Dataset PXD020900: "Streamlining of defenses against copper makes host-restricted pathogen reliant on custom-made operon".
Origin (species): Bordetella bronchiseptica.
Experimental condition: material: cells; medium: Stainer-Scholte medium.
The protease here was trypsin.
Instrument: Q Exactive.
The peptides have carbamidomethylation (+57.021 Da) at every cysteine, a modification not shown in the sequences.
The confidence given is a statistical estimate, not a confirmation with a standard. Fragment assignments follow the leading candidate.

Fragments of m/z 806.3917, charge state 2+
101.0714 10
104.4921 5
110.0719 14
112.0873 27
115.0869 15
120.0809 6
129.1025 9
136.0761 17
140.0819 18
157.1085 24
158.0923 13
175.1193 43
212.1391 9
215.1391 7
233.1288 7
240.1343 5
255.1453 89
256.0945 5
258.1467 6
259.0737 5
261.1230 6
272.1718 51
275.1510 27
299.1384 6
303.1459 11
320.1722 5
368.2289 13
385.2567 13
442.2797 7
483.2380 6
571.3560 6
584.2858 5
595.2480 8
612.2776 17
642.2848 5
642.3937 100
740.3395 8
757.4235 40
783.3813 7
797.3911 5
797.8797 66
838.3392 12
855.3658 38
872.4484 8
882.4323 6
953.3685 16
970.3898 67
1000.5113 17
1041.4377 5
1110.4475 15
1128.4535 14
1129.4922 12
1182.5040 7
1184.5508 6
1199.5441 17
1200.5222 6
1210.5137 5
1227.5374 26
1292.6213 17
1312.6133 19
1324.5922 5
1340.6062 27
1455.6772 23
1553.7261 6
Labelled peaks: y_1 (175.12), y_2 (272.17), y_3 (385.26), y_5 (571.36), y_6 (642.39), y_7 (757.42), y_8 (872.45), y_9 (1000.51), y_11 (1292.62), y_12 (1455.68), b_2 (320.17), b_3 (483.24), b_4 (612.28), b_5 (740.34), b_6 (855.37), b_7 (970.39), b_8 (1041.44), b_9 (1128.45), b_10 (1227.54), b_11 (1340.61), y_1-H2O (157.11), y_1-NH3 (158.09), y_2-NH3 (255.15), y_3-NH3 (368.23), b_2-NH3 (303.15), b_4-NH3 (595.25), b_6-NH3 (838.34), b_7-NH3 (953.37), b_9-H2O (1110.45), b_10-NH3 (1210.51), a_4 (584.29), a_11 (1312.61), precursor-H2O++ (797.39), precursor-NH3++ (797.88), int. ASV-H2O (240.13), int. ASV (258.15), immonium Q (101.07), immonium R-NH3 (112.09), immonium Y (136.08)
First choice: RYYEQDDASVLPR
Confidence: very strong
Mass error: -0.0 ppm; Bond coverage: 12 of 12; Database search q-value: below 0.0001; Source protein: Dihydroxy-acid dehydratase 1 (ilvD1, Q7WQA2); Location: 248-260; Organism: Bordetella bronchiseptica; Residues the ladder does not order: none